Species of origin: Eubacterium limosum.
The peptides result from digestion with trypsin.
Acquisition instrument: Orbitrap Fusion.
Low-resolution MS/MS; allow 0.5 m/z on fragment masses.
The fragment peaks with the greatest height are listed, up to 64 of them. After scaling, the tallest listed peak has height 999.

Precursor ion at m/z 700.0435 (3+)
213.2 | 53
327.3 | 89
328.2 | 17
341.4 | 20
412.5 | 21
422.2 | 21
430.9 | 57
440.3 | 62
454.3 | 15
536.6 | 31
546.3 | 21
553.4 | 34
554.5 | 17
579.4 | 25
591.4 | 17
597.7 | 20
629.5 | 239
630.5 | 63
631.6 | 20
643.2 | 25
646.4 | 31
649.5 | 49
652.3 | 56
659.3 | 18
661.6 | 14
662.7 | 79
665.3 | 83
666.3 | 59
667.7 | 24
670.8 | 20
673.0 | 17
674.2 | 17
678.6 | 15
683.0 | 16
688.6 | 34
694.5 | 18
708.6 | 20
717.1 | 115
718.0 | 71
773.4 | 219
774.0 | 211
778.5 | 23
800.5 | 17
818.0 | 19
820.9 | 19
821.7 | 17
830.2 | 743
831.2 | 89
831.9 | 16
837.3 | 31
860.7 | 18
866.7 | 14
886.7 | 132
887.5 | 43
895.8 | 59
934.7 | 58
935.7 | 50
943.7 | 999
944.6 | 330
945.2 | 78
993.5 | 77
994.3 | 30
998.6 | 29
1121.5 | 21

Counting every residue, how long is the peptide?
The peptide has 18 residues.

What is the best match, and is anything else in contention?
IVNILLEEQADKADENKR
Confidence in the match: 0.99

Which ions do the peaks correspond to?
943.7,y16(2+)
830.2,y14(2+)
629.5,y16(3+)
773.4,y13(2+)
886.7,y15(2+)
717.1,y12(2+)
327.3,b3
440.3,b4
430.9,y7(2+)
652.3,y11(2+)
213.2,b2
649.5,b6-NH3
778.5,b7-NH3
546.3,y4

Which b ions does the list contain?
b2, b3 and b4.

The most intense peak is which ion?
That's y16(2+) at m/z 943.7, in other words the last 16 residues (NILLEEQADKADENKR), charge 2+.